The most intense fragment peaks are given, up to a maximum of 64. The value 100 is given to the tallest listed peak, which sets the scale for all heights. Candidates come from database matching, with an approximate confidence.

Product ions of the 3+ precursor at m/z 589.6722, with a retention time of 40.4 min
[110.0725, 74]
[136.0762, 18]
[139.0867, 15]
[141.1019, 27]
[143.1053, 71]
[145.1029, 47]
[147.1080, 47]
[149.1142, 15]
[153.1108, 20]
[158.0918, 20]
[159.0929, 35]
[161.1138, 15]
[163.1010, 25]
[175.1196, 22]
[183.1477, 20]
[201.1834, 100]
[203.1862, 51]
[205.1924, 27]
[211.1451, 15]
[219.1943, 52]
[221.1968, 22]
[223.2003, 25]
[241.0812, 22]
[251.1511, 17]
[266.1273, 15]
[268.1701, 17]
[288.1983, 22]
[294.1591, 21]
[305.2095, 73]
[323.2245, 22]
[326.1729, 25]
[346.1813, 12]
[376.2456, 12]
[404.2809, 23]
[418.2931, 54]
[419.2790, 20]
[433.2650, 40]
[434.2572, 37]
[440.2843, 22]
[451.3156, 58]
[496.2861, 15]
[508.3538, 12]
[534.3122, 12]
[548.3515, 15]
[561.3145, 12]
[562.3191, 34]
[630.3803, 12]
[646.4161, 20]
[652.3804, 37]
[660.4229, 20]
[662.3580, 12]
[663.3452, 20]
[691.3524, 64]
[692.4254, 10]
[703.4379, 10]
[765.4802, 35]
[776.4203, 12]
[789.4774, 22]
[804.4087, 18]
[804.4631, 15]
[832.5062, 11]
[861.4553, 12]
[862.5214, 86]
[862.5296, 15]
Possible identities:
#1 [+304.2054]-QEELTPLGVHLAR	very high
Mods: an iTRAQ 8-plex tag on the N-terminus; Elemental formula: C71[13C]7H131N22[15N]O23; Precursor mass error: -2.6 ppm; Explained intensity: 20%; Backbone bonds with an ion: 7 of 12; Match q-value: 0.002; Species: Homo sapiens; Neutral mass: 1765.995 Da; Stretches of unproven order: L4-T5, G8-A12
Interpreted peaks:
ion	m/z
H immonium	110.07
b3	691.35
b1	433.27
y6	652.38
y7	765.48
b2	562.32
y1	175.12
y1-NH3	158.09
y8	862.53
a2	534.31

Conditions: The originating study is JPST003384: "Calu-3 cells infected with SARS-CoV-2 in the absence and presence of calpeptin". The sample was obtained from Homo sapiens. Conditions of this sample: strain: Calu-3; material: cells. The digesting enzyme was trypsin. The data come from TripleTOF 5600.